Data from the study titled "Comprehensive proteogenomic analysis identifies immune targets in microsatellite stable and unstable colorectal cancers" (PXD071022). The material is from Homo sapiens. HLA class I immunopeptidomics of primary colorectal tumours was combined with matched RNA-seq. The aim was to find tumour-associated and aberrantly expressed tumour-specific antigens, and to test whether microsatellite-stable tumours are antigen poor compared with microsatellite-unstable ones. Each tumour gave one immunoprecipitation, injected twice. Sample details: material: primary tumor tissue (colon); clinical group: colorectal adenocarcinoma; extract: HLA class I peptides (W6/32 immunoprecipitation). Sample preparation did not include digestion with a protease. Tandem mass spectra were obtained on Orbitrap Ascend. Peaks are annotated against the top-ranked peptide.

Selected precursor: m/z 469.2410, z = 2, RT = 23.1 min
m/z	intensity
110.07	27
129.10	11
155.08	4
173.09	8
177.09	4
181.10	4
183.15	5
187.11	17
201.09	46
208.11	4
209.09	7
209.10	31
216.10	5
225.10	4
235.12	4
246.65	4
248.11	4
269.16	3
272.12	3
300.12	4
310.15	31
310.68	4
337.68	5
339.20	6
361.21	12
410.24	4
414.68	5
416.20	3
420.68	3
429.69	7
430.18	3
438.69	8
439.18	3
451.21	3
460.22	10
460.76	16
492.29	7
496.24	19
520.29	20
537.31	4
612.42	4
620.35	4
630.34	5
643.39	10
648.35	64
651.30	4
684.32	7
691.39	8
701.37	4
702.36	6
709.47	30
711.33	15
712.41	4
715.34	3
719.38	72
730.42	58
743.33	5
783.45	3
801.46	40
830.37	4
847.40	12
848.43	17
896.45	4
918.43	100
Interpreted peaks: {"b2": 173.09, "b3": 310.15, "b5": 520.29, "b6": 648.35, "b7": 719.38, "b8": 848.43, "y2-18": 201.09, "y3-18": 272.12, "b2-18": 155.08, "b6-18": 630.34, "b7-18": 701.37, "b7-17": 702.36, "b8-17^2": 416.20, "a5": 492.29, "a6": 620.35, "a7": 691.39, "PIQ internal": 339.20, "PIQA internal": 410.24, "imm. H": 110.07}
Proposed peptide: TAHPIQAEA (secure)
Modified residues: none
Calculated mass: 936.4665 Da
Precursor error: +1.0 ppm
Share of listed intensity explained: 39%
Bond coverage: 6 of 8
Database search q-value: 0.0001
Protein's organism: Homo sapiens
Neutral mass: 936.467 Da